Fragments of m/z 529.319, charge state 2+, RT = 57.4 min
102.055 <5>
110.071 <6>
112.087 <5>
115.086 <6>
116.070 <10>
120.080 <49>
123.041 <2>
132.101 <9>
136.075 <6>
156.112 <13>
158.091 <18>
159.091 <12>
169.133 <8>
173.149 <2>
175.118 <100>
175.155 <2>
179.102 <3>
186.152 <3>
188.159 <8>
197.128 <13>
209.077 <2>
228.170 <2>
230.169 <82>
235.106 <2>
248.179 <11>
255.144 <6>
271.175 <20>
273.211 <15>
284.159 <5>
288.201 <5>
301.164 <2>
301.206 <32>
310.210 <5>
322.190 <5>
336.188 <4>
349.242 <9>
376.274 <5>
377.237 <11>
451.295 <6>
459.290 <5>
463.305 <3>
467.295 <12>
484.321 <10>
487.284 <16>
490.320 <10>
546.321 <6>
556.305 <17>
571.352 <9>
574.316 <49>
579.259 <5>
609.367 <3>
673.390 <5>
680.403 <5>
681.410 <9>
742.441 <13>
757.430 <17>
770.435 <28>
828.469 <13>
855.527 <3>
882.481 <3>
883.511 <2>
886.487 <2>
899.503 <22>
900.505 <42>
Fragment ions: 112.087: imm. R-NH3, 158.091: y1-NH3, 159.091: imm. W, 169.133: internal PV-CO, 175.118: y1, 197.128: internal PV, 230.169: tag ion, 271.175: y2-NH3, 273.211: a1, 284.159: internal SPV, 288.201: y2, 301.206: b1, 310.210: internal PVL, 459.290: a2, 467.295: y4-NH3, 484.321: y4, 487.284: b2, 546.321: a3, 556.305: b3-H2O, 571.352: y5, 574.316: b3, 742.441: a5, 757.430: y6, 770.435: b5, 855.527: a6, 883.511: b6
Best hit: [TMT6plex]-AWSPVLR
Certainty: 99%
Modified residues: a TMT 6/10/11-plex tag on the N-terminus | Molecular formula: C47[13C]4H81N12[15N]O11 | Theoretical neutral mass: 1056.6283 Da | Explained intensity: 62% | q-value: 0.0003 | Source protein: Translation initiation factor eIF2B subunit epsilon (Eif2b5, Q8CHW4) | Position in protein: 623-629 | Order not fixed by the main ion series: P4-V5

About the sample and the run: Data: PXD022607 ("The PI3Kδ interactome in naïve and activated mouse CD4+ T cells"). Taxonomy: Mus musculus. Recorded for this sample: material: CD4+ T cell blasts; extract: streptavidin affinity purification; mixed: p110δ-AviTag vs control pull-down, unstimulated vs TCR-stimulated. The proteins had been digested by trypsin. The instrument in this experiment was Q Exactive Plus; ions were fragmented by HCD.